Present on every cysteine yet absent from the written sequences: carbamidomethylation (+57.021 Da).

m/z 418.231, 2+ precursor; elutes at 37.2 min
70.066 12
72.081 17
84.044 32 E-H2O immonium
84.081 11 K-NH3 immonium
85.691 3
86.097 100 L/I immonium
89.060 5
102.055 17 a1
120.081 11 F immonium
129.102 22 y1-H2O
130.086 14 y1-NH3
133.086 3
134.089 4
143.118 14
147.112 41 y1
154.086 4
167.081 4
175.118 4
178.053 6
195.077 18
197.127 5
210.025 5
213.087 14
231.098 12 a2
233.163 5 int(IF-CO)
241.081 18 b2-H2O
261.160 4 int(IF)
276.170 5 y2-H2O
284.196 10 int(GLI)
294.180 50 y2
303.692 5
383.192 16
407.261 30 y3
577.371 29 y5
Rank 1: EEGLIFK [good, 95%]
Formula: C39H62N8O12
Monoisotopic mass: 834.4487 Da
Explained intensity: 75%
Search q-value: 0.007
From protein: Vitamin B12-dependent ribonucleotide reductase (RAM_12180, A0A9R0NUM4)
Position in protein: 178-184
Observed mass: 834.447 Da
Order taken from the database: G3-L4

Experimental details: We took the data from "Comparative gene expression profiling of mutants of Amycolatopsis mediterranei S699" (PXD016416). Taxon: Amycolatopsis mediterranei S699. Conditions of this sample: material: cells. Proteins were proteolysed with trypsin. Acquisition was done on Q Exactive.